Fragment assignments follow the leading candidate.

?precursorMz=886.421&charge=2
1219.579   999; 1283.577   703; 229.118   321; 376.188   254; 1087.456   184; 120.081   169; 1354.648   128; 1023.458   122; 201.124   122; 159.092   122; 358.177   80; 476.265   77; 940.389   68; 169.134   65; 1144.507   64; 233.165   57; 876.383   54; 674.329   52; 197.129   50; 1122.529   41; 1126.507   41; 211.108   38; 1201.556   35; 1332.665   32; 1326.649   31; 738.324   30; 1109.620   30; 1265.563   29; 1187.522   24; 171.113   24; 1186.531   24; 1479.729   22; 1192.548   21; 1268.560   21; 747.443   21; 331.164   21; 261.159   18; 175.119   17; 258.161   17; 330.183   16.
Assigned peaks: Imm-F 120.081, int(PV-CO) 169.134, int(VA) 171.113, y1+ 175.119, int(PV) 197.129, a2+ 201.124, b2-H2O+ 211.108, b2+ 229.118, int(FI-CO) 233.165, int(FI) 261.159, b3-H2O+ 358.177, b3+ 376.188, y4+ 476.265, y6-CH4SO+ 674.329, y6+ 738.324, y8-CH4SO+ 876.383, y8+ 940.389, y9-CH4SO+ 1023.458, y9+ 1087.456, y10-CH4SO+ 1122.529, y10+ 1186.531, y11-CH4SO+ 1219.579, y11-H2O+ 1265.563, y11+ 1283.577, y12-CH4SO+ 1332.665, y13-CH4SO+ 1479.729
Hits: {"EVFIPVFSDM[Oxidation]DVAMR": "98%"}
Modifications: oxidation on M10
Chemical formula: C79H122N18O24S2
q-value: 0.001
Organism: Trichoplusia ni
Residues whose order the peaks leave open: E1-V2, S8-D9, M10-D11, V12-M14

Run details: Species in the dataset: Spodoptera frugiperda and Trichoplusia ni. Experimental condition: strain: High Five; material: cells; extract: tryptic peptides, high pH reversed-phase prefractionated; method: MaxQuant Andromeda peak list, HCD FTMS. The protein sample was treated with trypsin for digestion. Fragment peaks have been charge-reduced to 1+ wherever their charge could be determined.